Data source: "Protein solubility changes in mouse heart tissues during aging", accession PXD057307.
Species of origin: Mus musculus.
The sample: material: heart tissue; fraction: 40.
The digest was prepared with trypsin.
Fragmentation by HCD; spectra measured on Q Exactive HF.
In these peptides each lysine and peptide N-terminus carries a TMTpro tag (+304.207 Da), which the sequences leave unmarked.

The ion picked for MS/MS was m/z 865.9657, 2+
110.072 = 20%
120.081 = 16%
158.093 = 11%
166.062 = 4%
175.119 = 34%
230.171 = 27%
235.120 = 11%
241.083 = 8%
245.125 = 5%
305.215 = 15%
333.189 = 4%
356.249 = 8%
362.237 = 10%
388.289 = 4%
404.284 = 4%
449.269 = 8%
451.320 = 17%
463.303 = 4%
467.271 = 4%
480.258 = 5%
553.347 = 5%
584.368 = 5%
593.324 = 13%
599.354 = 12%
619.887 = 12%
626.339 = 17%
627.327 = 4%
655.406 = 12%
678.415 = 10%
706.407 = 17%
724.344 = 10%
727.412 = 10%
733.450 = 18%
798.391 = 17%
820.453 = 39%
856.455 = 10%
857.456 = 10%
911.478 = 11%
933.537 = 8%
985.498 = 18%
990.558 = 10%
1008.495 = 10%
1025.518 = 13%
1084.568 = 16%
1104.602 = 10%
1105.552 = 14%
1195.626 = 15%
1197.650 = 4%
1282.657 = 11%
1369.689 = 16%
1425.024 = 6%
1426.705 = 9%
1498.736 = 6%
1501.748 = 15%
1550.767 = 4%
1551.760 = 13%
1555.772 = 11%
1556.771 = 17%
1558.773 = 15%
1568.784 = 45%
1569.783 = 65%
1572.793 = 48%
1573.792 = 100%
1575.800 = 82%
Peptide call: GSSGLNLGNFFASR 99%
PTMs: only the fixed ones
Formula: C70[13C]7H120N20[15N]2O23
Monoisotopic mass: 1729.9072 Da
Precursor mass error: +5.6 ppm
Share of listed intensity explained: 32%
Source protein: Peptidyl-glycine alpha-amidating monooxygenase (Pam, P97467)
Protein's organism: Mus musculus
Observed mass: 1729.917 Da
Stretches of unproven order: A12-S13
Peak annotations: y1+ 175.119, y3+ 333.189, y4+ 480.258, y5+ 627.327, y7+ 798.391, y8+ 911.478, y9+ 1025.518, y11+ 1195.626, y12+ 1282.657, y13+ 1369.689, b1+ 362.237, b2+ 449.269, b4+ 593.324, b5+ 706.407, b6+ 820.453, b7+ 933.537, b8+ 990.558, b9+ 1104.602, y1-NH3+ 158.093, y2-NH3+ 245.125, y6-NH3+ 724.344, y9-NH3+ 1008.495, a5+ 678.415, parent-NH3++ 857.456, imm(F) 120.081, tag ion 305.215